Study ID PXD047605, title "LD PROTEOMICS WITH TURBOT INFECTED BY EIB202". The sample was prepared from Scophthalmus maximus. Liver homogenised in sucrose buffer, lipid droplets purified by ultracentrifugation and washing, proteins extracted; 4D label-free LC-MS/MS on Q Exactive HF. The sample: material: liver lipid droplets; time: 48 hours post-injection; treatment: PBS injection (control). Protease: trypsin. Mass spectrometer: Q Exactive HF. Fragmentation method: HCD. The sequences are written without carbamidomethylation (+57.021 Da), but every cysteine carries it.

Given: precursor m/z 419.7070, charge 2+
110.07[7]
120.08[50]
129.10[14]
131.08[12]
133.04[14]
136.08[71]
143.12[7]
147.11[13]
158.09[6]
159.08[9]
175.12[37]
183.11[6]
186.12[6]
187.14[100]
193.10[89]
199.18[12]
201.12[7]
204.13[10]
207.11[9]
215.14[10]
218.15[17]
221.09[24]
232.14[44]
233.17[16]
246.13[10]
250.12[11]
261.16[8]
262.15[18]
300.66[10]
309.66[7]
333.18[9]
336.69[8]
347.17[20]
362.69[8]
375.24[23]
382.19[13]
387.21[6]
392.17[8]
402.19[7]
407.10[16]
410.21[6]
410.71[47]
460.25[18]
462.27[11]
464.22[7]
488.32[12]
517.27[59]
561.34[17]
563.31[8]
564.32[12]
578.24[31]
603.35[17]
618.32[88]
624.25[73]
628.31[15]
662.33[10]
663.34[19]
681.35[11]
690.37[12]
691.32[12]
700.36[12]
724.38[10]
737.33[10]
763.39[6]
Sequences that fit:
- GYTGLDGR [0.99]
Elemental formula: C35H55N11O13; Mass error: +1.6 ppm; Explained intensity: 43%; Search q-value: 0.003; Neutral mass: 837.399 Da; Stretches of unproven order: G1-Y2
Assignments:
175.12	y1
232.14	y2
347.17	y3
460.25	y4
517.27	y5
618.32	y6
309.66	y6++
221.09	b2
158.09	y1-NH3
300.66	y6-H2O++
382.19	y7-H2O++
193.10	a2
410.71	parent-H2O++
131.08	TG-CO internal
159.08	TG internal
136.08	Imm-Y